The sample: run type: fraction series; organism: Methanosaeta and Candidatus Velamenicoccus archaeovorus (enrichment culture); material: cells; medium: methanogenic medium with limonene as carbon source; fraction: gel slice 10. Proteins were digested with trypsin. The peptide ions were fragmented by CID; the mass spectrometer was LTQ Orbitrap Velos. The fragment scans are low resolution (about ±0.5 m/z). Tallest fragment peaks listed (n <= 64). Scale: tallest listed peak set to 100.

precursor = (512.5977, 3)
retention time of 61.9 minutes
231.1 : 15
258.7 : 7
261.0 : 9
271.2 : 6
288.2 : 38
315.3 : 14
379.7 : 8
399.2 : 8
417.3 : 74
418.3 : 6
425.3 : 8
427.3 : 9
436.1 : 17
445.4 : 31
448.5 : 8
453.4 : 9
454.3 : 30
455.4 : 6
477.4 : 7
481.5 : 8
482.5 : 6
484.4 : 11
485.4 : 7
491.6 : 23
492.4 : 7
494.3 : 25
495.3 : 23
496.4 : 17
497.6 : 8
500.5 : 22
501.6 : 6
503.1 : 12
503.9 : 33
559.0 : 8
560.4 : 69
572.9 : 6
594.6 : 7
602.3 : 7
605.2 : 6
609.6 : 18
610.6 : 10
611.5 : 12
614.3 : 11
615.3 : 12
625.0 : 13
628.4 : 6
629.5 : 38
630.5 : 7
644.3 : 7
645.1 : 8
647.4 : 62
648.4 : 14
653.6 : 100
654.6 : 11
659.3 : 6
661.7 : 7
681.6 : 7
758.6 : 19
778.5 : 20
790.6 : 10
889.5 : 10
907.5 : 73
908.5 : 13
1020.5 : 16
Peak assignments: {"y2": 288.2, "y3": 417.3, "y4(2+)": 258.7, "y5": 629.5, "y6": 758.6, "y7": 889.5, "y7(2+)": 445.4, "y11(2+)": 653.6, "b2": 231.1, "b4": 427.3, "b5": 484.4, "b6": 647.4, "b7": 778.5, "b8": 907.5, "b8(2+)": 454.3, "b9": 1020.5, "b10(2+)": 560.4, "b11(2+)": 625.0, "b12(2+)": 681.6, "y2-NH3": 271.2, "y5-H2O": 611.5, "y5(2+) or b6-H2O(2+)": 315.3, "y3-H2O or a4": 399.2, "y3+i": 418.3, "y5+i": 630.5, "b6+i": 648.4, "b8+i": 908.5}
Match: TEPVGYMELVEIR
Est. probability: 0.99
Alternatives: none in contention
Mods: none
Chemical formula: C68H110N16O22S
Bonds covered: 10 of 12
Observed mass: 1534.771 Da
Order not fixed by the main ion series: T1-E2, P3-V4